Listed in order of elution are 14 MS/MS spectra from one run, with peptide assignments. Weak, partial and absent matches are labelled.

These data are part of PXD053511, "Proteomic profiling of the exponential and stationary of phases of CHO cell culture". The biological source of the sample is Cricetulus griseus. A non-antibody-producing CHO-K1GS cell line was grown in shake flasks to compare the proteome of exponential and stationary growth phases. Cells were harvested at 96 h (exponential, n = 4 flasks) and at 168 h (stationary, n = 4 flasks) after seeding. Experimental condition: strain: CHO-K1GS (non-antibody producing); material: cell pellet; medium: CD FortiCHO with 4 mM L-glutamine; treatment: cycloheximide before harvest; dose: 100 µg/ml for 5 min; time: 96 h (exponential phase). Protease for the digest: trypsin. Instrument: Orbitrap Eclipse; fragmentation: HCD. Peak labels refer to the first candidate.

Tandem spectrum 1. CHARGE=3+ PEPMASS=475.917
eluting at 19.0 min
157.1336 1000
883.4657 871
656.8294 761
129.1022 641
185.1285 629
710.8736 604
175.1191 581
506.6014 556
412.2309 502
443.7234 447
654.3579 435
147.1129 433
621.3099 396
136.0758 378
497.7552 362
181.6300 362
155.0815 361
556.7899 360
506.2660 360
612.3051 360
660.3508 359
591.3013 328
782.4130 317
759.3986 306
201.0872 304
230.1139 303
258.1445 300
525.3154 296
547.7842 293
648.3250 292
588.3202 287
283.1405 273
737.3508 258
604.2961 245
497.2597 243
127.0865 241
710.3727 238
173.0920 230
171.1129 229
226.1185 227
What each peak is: y1-H2O = 129.1022; y1 = 147.1129; a2 = 157.1336; int(AE-CO) = 173.0920; b2 = 185.1285; int(AE) = 201.0872; int(TQ) = 230.1139; y2-NH3 = 258.1445; y3 = 412.2309; y8-H2O²⁺ = 497.2597; y8-NH3²⁺ = 497.7552; y8²⁺ = 506.2660; y4 = 525.3154; y9-H2O²⁺ = 547.7842; y9²⁺ = 556.7899; y10-H2O²⁺ = 612.3051; y10²⁺ = 621.3099; y5 = 654.3579; y11²⁺ = 656.8294; y6 = 782.4130; y7 = 883.4657
Possible sequences:
1. LAETQTQELHQK (99%)
Modifications: none | Elemental formula: C60H100N18O22 | Neutral mass: 1424.729 Da

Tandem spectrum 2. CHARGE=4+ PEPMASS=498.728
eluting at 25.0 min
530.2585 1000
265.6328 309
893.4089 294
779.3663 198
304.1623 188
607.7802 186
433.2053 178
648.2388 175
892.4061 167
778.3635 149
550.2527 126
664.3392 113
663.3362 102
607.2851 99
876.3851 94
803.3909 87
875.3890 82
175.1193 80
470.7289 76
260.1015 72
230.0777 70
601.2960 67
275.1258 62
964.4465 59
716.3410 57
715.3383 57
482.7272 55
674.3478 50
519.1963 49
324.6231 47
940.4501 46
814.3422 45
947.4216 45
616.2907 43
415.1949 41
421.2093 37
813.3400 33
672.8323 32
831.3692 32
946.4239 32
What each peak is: y1 = 175.1193; b4²⁺ = 260.1015; b2 = 275.1258; y2 = 304.1623; b5²⁺ = 324.6231; y7²⁺ = 470.7289; b4 = 519.1963; y9-H2O²⁺ = 607.2851; y9-NH3²⁺ = 607.7802; y9²⁺ = 616.2907; b5 = 648.2388; y10²⁺ = 672.8323; y5 = 674.3478; y6 = 803.3909; y7 = 940.4501
Possible sequences:
1. HHEDEIQYHEQEIER (95%)
Modifications: none | Elemental formula: C84H122N26O31 | Protein match: ATPase inhibitor, mitochondrial (Atp5if1, G3H1Z3) | Protein positions: 73-87 | Species: Cricetulus griseus | Neutral mass: 1990.883 Da

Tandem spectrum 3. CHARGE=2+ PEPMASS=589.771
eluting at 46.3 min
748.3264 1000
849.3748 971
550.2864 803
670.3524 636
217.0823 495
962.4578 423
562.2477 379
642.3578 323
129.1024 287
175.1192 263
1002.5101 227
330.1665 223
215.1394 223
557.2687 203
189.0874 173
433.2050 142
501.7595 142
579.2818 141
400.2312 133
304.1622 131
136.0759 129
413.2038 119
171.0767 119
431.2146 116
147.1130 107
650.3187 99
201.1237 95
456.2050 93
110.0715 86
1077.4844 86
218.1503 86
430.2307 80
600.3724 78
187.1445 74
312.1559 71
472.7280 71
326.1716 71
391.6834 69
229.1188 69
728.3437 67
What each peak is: y1 = 175.1192; int(LT-CO) = 187.1445; a2 = 189.0874; int(DL-CO) = 201.1237; int(LT) = 215.1394; b2 = 217.0823; int(DL) = 229.1188; y2 = 304.1622; b3-H2O = 312.1559; b3 = 330.1665; b4-H2O = 413.2038; b4 = 431.2146; y3 = 433.2050; y7-H2O²⁺ = 472.7280; y4 = 562.2477; y5 = 748.3264; y6 = 849.3748; y7 = 962.4578; y8 = 1077.4844
Possible sequences:
1. TDLTWEEER (99%)
Modifications: none | Elemental formula: C50H75N13O20 | Protein match: Small ribosomal subunit protein mS27 (Mrps27, G3HIT8) | Protein positions: 194-202 | Species: Cricetulus griseus | Neutral mass: 1177.527 Da

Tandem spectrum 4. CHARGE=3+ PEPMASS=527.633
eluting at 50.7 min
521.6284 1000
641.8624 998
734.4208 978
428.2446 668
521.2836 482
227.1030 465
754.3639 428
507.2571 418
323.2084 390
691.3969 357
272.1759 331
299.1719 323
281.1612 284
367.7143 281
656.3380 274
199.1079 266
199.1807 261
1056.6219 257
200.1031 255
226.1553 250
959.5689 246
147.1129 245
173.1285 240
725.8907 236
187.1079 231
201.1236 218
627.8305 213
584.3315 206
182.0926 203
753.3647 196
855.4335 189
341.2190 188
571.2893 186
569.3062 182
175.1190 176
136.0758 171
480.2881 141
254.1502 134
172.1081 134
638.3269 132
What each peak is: imm. Y = 136.0758; a2 = 172.1081; int(SL-CO) = 173.1285; y1 = 175.1190; b2-H2O = 182.0926; int(PE-CO) = 199.1079; b2 = 200.1031; int(SL) = 201.1236; int(PK) = 226.1553; int(PE) = 227.1030; b3-H2O = 281.1612; b3 = 299.1719; int(PPK) = 323.2084; y6²⁺ = 367.7143; y11³⁺ = 428.2446; y8²⁺ = 480.2881; b5-H2O = 507.2571; p-H2O³⁺ = 521.6284; y10-H2O²⁺ = 584.3315; y11²⁺ = 641.8624; y12²⁺ = 691.3969; y6 = 734.4208; y8 = 959.5689; y9 = 1056.6219
Possible sequences:
1. QAVPEPPKPYSLVR (90%)
Modifications: none | Elemental formula: C73H117N19O20 | Neutral mass: 1579.877 Da

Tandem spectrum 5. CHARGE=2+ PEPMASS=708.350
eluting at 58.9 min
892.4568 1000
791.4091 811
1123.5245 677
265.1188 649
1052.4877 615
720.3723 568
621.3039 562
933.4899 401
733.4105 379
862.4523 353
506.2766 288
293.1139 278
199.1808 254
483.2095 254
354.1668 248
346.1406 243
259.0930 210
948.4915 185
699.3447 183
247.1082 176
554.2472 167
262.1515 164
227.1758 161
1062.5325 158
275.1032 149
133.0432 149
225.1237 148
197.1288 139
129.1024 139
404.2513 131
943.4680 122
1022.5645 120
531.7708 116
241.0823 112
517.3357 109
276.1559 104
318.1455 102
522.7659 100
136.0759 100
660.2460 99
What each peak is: y1-H2O = 129.1024; a2 = 197.1288; b2 = 225.1237; y2 = 276.1559; b3 = 354.1668; y3 = 404.2513; b4 = 483.2095; y4 = 517.3357; y9-H2O²⁺ = 522.7659; y9²⁺ = 531.7708; b5 = 554.2472; p-H2O²⁺ = 699.3447; y6 = 733.4105; y7 = 862.4523; y8 = 933.4899; y9 = 1062.5325; b10-NH3 = 1123.5245
Possible sequences:
1. [-17.0265]-QLEEAESELKEK (99%)
Modifications: cyclisation to pyroglutamate on the N-terminus | Elemental formula: C60H98N14O25 | Neutral mass: 1414.685 Da

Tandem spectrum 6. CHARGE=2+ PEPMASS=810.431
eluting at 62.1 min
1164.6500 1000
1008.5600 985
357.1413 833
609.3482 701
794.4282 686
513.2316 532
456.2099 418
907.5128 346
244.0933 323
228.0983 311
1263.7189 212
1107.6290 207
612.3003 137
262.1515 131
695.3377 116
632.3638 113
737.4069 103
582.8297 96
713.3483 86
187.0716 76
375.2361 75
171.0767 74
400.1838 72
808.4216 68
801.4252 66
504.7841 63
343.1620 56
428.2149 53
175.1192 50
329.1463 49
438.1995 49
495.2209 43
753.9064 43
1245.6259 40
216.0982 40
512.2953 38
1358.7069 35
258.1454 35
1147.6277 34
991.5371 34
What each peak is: b2 = 171.0767; y1 = 175.1192; int(GE) = 187.0716; b3 = 228.0983; int(GGE) = 244.0933; int(GVT) = 258.1454; y2 = 262.1515; a4 = 329.1463; int(GGEV) = 343.1620; b4 = 357.1413; y3 = 375.2361; a5 = 428.2149; b5-H2O = 438.1995; b5 = 456.2099; b6-H2O = 495.2209; y9²⁺ = 504.7841; y4 = 512.2953; b6 = 513.2316; y11²⁺ = 582.8297; y5 = 609.3482; b7 = 612.3003; y12²⁺ = 632.3638; b8-H2O = 695.3377; b8 = 713.3483; y6 = 737.4069; y15²⁺ = 753.9064; y7 = 794.4282; p-H2O²⁺ = 801.4252; b9-H2O = 808.4216; y8 = 907.5128; y9-NH3 = 991.5371; y9 = 1008.5600; y10 = 1107.6290; y11-NH3 = 1147.6277; y11 = 1164.6500; b13 = 1245.6259; y12 = 1263.7189; b14 = 1358.7069
Possible sequences:
1. [+42.0106]-AGGEVGVTLGQPHLSR (99%)
Modifications: acetylation on the N-terminus | Elemental formula: C69H114N22O23 | Neutral mass: 1618.847 Da

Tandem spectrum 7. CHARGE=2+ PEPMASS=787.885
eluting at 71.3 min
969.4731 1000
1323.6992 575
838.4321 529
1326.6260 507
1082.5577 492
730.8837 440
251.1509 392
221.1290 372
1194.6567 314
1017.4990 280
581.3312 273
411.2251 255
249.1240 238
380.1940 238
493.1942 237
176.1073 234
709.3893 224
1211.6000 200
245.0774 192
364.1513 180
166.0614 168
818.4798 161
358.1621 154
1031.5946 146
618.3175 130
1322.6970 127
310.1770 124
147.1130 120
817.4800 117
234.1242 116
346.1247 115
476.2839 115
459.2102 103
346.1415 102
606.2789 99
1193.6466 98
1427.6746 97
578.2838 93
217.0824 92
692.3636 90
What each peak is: y1 = 147.1130
Possible sequences:
1. DMEHALAVSVFNNK (60%)
2. other (40%)
Neutral mass: 1573.755 Da
Probable co-eluting peptide: IHEYNVLLDTLSR, charge 2, m/z 786.93; its peaks: b2 = 251.1509; b3 = 380.1940; y4 = 476.2839; y7 = 817.4800; y10 = 1193.6466; y11 = 1322.6970

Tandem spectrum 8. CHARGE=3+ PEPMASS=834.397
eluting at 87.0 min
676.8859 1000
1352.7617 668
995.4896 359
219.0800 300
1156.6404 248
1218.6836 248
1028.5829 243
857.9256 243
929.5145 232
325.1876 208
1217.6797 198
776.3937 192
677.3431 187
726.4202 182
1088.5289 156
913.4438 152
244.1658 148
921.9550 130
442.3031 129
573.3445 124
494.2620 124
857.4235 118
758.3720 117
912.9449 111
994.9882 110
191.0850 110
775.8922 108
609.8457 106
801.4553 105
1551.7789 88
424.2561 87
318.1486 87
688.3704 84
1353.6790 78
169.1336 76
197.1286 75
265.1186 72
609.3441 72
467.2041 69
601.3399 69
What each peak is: y2 = 244.1658; y4 = 494.2620; y13²⁺ = 775.8922; y13²⁺+i = 776.3937; y14²⁺ = 857.4235; y14²⁺+i = 857.9256; y15-NH3²⁺ = 912.9449; y15-NH3²⁺+i = 913.4438; y16²⁺ = 994.9882
Possible sequences:
1. GDGPWFQYPTPEKEFIDYSPK (90%)
Modifications: none | Elemental formula: C119H161N25O35 | Neutral mass: 2500.169 Da

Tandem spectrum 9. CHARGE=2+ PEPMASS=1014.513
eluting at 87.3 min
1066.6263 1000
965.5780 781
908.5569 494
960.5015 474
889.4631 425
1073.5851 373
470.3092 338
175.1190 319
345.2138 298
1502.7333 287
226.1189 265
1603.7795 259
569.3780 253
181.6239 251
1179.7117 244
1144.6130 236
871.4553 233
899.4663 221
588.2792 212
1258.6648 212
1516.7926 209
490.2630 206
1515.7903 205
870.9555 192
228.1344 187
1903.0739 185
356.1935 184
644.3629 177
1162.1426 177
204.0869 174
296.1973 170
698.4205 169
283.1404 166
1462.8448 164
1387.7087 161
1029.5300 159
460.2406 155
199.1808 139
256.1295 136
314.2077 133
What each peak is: y3 = 345.2138; y4 = 460.2406; y6 = 644.3629; y17²⁺ = 870.9555; y17²⁺+i = 871.4553; y18²⁺ = 899.4663; y14 = 1515.7903; y14+i = 1516.7926
Possible sequences:
1. TEGPGASDDSLQLLALDPTK (90%)
Modifications: none | Elemental formula: C86H142N22O34 | Neutral mass: 2027.011 Da

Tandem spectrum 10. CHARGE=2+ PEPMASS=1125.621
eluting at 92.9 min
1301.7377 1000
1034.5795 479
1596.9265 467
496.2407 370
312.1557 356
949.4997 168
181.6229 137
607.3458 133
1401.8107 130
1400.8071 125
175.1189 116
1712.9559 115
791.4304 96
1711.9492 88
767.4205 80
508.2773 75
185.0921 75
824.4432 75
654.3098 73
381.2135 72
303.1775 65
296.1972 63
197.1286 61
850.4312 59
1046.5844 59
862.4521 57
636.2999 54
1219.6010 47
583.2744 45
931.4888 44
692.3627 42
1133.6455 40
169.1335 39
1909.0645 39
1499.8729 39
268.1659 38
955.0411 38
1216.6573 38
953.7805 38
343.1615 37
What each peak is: int(PV-CO) = 169.1335; y1 = 175.1189; int(SP) = 185.0921; int(PV) = 197.1286; int(VPA) = 268.1659; int(PVV) = 296.1972; int(PVD) = 312.1557; b4 = 343.1615; int(PSPV) = 381.2135; int(PSPVD) = 496.2407; int(PVDPV) = 508.2773; int(PVDPVV) = 607.3458; b7-H2O = 636.2999; b7 = 654.3098; y7 = 767.4205; y8 = 824.4432; b9 = 850.4312; b10-H2O = 931.4888; b10 = 949.4997; y10 = 1034.5795; y21²⁺ = 1046.5844; y11 = 1133.6455; b13 = 1216.6573; y13 = 1301.7377; y14 = 1400.8071; y14+i = 1401.8107; y15 = 1499.8729; y16 = 1596.9265; y17 = 1711.9492; y17+i = 1712.9559
Possible sequences:
1. ASPSPVDPVVPAVPIGPPPPGFR (99%)
Modifications: none | Elemental formula: C106H164N26O28 | Protein match: Pyruvate carboxylase (Pc, A0A8C2LM04) | Protein positions: 521-543 | Species: Cricetulus griseus | Neutral mass: 2249.227 Da

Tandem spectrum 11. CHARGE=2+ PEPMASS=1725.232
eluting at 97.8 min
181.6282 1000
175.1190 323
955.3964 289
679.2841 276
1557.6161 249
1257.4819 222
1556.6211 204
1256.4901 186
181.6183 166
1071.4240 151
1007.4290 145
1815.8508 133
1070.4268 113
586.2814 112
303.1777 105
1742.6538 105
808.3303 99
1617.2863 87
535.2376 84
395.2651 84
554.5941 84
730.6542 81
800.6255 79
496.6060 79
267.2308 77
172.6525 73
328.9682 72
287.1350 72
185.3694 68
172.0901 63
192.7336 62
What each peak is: y1 = 175.1190; int(SQA) = 287.1350; y2 = 303.1777; int(C[+57.0215]NFL) = 535.2376; b6 = 586.2814; y5 = 679.2841; y6 = 808.3303; y7 = 955.3964; b9 = 1007.4290; y8 = 1070.4268; y8+i = 1071.4240; y10 = 1256.4901; y13 = 1556.6211; y13+i = 1557.6161; y15 = 1742.6538
Possible sequences:
1. AEVSQAC[+57.0215]NFLLSQQMADGGWGEDFESC[+57.0215]EQR (90%)
Modifications: carbamidomethylation on C7 and carbamidomethylation on C27 | Elemental formula: C143H213N41O53S3 | Protein match: Terpene cyclase/mutase family member (Lss, G3H8Y0) | Protein positions: 612-641 | Species: Cricetulus griseus | Neutral mass: 3448.449 Da

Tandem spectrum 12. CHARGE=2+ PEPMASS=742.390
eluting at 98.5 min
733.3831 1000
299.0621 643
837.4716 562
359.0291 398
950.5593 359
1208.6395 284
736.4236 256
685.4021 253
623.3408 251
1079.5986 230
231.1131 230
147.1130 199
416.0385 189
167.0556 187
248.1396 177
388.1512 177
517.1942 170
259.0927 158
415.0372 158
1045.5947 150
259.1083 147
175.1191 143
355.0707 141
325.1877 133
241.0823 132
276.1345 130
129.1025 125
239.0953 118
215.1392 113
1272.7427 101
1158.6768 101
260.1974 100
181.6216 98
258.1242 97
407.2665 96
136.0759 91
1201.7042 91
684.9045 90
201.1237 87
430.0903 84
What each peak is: y1-H2O = 129.1025; y1 = 147.1130; int(LS) = 201.1237; int(LT) = 215.1392; int(EE-H2O) = 241.0823; a2 = 248.1396; b2-H2O = 258.1242; int(EE) = 259.0927; b2-NH3 = 259.1083; y2 = 260.1974; b2 = 276.1345; b3-NH3 = 388.1512; y3 = 407.2665; b4-NH3 = 517.1942; y5 = 623.3408; p-H2O²⁺ = 733.3831; y6 = 736.4236; y7 = 837.4716; y8 = 950.5593; y9 = 1079.5986; y10 = 1208.6395
Possible sequences:
1. QFEELTLSEFLK (99%)
Modifications: none | Elemental formula: C69H106N14O22 | Neutral mass: 1482.765 Da

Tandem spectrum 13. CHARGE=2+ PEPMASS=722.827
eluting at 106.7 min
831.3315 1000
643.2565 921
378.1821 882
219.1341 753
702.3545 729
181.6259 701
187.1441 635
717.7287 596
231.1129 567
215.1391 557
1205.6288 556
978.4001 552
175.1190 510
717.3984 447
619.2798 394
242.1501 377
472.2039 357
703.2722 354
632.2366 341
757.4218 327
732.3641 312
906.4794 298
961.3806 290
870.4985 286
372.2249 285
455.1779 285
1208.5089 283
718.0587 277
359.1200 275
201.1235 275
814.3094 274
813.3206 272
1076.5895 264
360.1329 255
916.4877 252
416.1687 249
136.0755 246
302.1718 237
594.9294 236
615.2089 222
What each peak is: y2-H2O = 201.1235; y2 = 219.1341; y3-H2O = 302.1718; b3 = 359.1200; int(C[+57.0215]AQ) = 360.1329; b4-NH3 = 455.1779; b4 = 472.2039; b5-NH3 = 615.2089; b5 = 632.2366; b6 = 703.2722; b7-H2O = 813.3206; b7-NH3 = 814.3094; b7 = 831.3315; b8-NH3 = 961.3806; b8 = 978.4001; b10-H2O = 1208.5089
Possible sequences:
1. QDDLC[+57.0215]AQFFTLS (99%)
Modifications: carbamidomethylation on C5 | Elemental formula: C63H93N15O22S | Neutral mass: 1443.639 Da

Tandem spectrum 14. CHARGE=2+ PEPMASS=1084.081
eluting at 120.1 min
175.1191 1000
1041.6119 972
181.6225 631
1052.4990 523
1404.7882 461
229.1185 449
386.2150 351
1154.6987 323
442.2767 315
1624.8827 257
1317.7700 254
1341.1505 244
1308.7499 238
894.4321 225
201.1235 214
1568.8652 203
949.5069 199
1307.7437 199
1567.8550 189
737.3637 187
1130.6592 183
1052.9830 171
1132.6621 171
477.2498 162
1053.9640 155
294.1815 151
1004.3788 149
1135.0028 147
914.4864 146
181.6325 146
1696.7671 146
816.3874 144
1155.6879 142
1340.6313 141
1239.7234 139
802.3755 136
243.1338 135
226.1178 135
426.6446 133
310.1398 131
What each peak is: a2 = 201.1235; b2 = 229.1185; y5 = 477.2498; y10 = 1041.6119; y11 = 1154.6987; y12 = 1317.7700; y13 = 1404.7882; y14 = 1567.8550; y14+i = 1568.8652; y15 = 1624.8827
Possible sequences:
1. DLVSQGYSYLPIQLLAAGMK (90%)
Modifications: none | Elemental formula: C99H159N23O29S | Protein match: Transmembrane protein 38B (Tmem38b, A0A061IEP9) | Protein positions: 99-118 | Species: Cricetulus griseus | Neutral mass: 2166.147 Da